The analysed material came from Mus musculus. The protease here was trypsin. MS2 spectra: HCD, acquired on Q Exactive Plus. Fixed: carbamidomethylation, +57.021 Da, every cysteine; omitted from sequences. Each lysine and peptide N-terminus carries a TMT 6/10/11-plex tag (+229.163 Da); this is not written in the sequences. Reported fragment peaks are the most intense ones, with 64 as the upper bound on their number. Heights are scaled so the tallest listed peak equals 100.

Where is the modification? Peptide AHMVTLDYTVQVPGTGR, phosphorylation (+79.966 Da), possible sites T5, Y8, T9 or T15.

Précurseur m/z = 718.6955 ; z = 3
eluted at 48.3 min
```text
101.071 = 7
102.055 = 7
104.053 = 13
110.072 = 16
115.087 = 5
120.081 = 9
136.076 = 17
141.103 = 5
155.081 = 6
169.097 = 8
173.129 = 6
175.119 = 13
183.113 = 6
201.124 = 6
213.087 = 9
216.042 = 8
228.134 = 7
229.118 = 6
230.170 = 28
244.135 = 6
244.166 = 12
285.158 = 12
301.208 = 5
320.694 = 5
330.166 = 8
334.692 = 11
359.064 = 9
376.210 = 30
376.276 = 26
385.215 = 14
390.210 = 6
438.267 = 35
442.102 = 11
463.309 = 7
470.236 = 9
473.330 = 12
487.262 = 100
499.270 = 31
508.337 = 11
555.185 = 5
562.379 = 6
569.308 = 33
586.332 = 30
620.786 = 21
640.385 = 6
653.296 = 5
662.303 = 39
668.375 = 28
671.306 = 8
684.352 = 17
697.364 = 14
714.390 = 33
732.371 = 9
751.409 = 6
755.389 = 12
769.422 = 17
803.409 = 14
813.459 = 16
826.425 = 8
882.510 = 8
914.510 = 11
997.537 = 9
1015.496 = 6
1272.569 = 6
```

Checked against b8²⁺ at 620.786 and y9 at 914.510: Y8 fits, no fit for T9. Localization to Y8 is in line with b5²⁺ at 385.215, b7²⁺ at 499.270 and b5 at 769.422; localization to T5 is not. The modification must be on Y8, not on T15, to fit y5 at 487.262, y6 at 586.332 and y7 at 714.390. It sits on Y8: AHMVTLDY(ph)TVQVPGTGR.

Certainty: confident, 98%
Peak identities: 101.071 [imm Q], 104.053 [imm M], 110.072 [imm H], 136.076 [imm Y], 155.081 [internal-PG], 173.129 [internal-VT-CO], 175.119 [y1], 183.113 [internal-VT-H2O], 201.124 [internal-VT], 216.042 [imm Y(ph)], 228.134 [internal-VQ], 229.118 [internal-LD], 230.170 [intact tag], 244.135 [y5²⁺], 285.158 [b3²⁺], 301.208 [b1], 330.166 [internal-TLD], 334.692 [b4²⁺], 359.064 [internal-DY(ph)], 376.210 [b5-H2O²⁺], 385.215 [b5²⁺], 390.210 [y4], 438.267 [b2], 470.236 [y5-NH3], 487.262 [y5], 499.270 [b7²⁺], 569.308 [b3], 586.332 [y6], 620.786 [b8²⁺], 640.385 [a4], 662.303 [b9-H2O²⁺], 668.375 [b4], 671.306 [b9²⁺], 697.364 [y7-NH3], 714.390 [y7], 751.409 [b5-H2O], 769.422 [b5], 813.459 [y8], 882.510 [b6], 914.510 [y9], 997.537 [b7], 1272.569 [y11]